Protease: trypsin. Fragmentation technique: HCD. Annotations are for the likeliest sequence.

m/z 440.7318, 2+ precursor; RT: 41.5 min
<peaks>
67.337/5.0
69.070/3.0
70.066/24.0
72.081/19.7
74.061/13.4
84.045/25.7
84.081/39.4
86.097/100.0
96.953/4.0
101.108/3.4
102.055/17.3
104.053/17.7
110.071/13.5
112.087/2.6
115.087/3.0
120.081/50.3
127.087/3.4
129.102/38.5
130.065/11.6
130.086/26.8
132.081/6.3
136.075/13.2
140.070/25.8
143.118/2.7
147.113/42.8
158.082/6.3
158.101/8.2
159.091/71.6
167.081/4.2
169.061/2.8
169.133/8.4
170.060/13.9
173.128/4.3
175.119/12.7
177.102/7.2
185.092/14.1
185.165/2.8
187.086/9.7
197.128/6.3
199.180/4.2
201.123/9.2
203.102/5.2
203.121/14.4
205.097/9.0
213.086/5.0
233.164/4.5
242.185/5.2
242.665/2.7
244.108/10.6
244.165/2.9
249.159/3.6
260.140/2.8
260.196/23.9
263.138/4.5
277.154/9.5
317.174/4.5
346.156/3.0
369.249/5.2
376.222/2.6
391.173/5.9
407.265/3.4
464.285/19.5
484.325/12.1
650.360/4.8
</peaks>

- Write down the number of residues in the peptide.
  A total of 7 residues.

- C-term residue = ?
  The residue is lysine (K).

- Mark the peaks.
  y1 +K = 147.113, y2 +L = 260.196, y3 +F = 407.265, y4 +G = 464.285, y5 +W = 650.360, y1-18 = 129.102, y1-17 = 130.086, y2-18 = 242.185, y5-17^2+ = 317.174, b2-18 = 213.086, a1 = 102.055, a2 = 203.102, int GF-28 = 177.102, int GF = 205.097, int WG = 244.108, int WGF = 391.173, T immonium = 74.061, E-18 immonium = 84.045, K-17 immonium = 84.081, L/I immonium = 86.097, K immonium = 101.108, F immonium = 120.081, W immonium = 159.091

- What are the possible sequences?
  ETWGFLK (firm, 98%)

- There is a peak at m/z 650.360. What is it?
  The ion at m/z 650.360 is y5, corresponding to the last 5 residues (WGFLK), charge 1+.

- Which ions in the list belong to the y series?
  y1, y2, y3, y4 and y5.

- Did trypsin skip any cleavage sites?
  None present.